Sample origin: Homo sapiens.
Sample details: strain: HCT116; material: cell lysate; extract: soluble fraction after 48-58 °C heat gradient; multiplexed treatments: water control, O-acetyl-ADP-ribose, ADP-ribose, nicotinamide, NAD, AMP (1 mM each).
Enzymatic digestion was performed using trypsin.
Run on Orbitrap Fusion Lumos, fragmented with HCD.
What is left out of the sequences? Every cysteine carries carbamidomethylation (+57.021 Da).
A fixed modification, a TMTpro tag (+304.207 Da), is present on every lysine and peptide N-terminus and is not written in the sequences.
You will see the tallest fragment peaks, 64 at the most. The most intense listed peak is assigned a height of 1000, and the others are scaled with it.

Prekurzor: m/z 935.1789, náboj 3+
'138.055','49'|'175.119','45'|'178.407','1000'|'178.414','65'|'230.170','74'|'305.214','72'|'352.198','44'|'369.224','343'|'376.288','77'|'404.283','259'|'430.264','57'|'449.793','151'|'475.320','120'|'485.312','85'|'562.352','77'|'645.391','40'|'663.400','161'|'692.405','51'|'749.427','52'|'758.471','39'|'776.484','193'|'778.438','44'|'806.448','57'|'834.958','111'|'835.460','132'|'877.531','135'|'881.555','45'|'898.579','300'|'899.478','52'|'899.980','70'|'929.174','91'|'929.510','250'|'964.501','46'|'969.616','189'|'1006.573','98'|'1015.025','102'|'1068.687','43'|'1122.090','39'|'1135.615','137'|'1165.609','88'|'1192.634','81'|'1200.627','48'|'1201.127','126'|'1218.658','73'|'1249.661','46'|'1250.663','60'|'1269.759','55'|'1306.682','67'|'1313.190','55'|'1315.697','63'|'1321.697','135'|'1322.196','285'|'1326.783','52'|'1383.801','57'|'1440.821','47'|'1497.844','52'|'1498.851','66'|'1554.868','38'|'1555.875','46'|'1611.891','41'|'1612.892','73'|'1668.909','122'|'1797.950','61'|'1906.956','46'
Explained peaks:
y1 175.119
y3 369.224
y5 898.579
y5++ 449.793
y6 969.616
y6++ 485.312
y7 1068.687
y10 1269.759
y11 1326.783
y12 1383.801
y12++ 692.405
y13 1440.821
y14 1497.844
y14++ 749.427
y15 1554.868
y16 1611.891
y16++ 806.448
y17 1668.909
y17++ 834.958
y18 1797.950
y18++ 899.478
y24++ 1200.627
b1 404.283
b2 475.320
b3 562.352
b4 663.400
b5 776.484
b6 877.531
b7 1006.573
b8 1135.615
b9 1192.634
b10 1249.661
b11 1306.682
y3-NH3 352.198
y5-NH3 881.555
b4-H2O 645.391
b5-H2O 758.471
a1 376.288
prec-H2O+++ 929.174
prec-NH3+++ 929.510
cleaved tag 305.214
y17++ isotope 835.460
y18++ isotope 899.980
y24++ isotope 1201.127
b10 isotope 1250.663
y14 isotope 1498.851
y15 isotope 1555.875
y16 isotope 1612.892
Top hit: VASTLTEEGGGGGGGGGSVAPKPPR 99%
Modifications: only the fixed ones
Formula: C107[13C]14H201N31[15N]4O40
Monoisotopic mass: 2802.5121 Da
Explained intensity: 68%
Bond coverage: 20 of 24
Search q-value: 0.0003
Protein: Zinc finger protein 384 (ZNF384, Q8TF68)
Location: 168-192
Observed mass: 2802.515 Da
Order taken from the database: G16-S18, P21-K22